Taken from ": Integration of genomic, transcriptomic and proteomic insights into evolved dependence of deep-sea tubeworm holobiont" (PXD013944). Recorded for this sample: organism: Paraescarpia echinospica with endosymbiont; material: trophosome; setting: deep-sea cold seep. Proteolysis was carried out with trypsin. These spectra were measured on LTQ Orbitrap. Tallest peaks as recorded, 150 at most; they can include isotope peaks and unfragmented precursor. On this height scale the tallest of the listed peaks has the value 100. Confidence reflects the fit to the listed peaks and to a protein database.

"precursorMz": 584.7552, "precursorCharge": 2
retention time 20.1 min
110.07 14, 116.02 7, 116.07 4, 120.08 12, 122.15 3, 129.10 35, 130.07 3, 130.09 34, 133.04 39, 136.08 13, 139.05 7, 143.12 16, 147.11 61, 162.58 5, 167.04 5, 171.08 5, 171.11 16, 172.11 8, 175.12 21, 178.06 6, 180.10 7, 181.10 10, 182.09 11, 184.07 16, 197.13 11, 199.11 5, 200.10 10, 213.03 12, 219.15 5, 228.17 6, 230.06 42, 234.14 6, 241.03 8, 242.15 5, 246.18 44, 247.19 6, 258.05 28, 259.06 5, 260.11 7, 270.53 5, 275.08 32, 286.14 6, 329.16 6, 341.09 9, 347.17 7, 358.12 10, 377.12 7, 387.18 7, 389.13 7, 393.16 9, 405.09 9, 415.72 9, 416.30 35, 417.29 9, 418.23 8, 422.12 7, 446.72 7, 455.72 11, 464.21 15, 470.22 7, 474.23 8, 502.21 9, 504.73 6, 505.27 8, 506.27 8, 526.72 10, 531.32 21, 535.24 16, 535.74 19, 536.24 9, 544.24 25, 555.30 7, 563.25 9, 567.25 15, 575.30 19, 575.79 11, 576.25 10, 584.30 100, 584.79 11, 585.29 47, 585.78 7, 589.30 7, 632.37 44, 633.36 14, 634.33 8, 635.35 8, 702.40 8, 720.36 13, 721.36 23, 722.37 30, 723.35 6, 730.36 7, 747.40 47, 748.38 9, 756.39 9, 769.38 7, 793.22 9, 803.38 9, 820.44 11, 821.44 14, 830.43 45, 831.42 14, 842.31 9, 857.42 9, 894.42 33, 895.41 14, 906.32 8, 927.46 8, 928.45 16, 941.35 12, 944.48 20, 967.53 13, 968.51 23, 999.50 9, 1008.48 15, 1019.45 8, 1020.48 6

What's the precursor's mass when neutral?
The calculation (m/z − 1.00728) × 2 returns 1167.496 Da.

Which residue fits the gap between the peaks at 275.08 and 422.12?
gap=147.04; residue=methionine (M) with oxidation; residue mass=147.04

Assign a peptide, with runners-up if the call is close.
C(cam)NM(ox)DTDGLVK, 99%

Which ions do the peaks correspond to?
y1-H2O 129.10 | y1-NH3 130.09 | a1 133.04 | y1 147.11 | y2-H2O 228.17 | y2 246.18 | y2 isotope 247.19 | b2-NH3 258.05 | b2-NH3 isotope 259.06 | b2 275.08 | internal-DGL 286.14 | b3-CH4SO 358.12 | internal-NM(ox)D 377.12 | b3-NH3 405.09 | y4 416.30 | b3 422.12 | y9 2+ 504.73 | y5 531.32 | precursor-NH3 2+ 576.25 | y6 632.37 | y7-NH3 730.36 | y7 747.40 | b7-NH3 793.22 | y8-CH4SO 830.43 | y8 894.42 | y9-CH4SO 944.48 | y9 1008.48

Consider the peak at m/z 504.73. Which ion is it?
The peak at m/z 504.73 is the ion y9 2+, which here means the last 9 residues (NMDTDGLVK), charge 2+.

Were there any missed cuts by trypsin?
Zero.

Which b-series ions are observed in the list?
b2 and b3.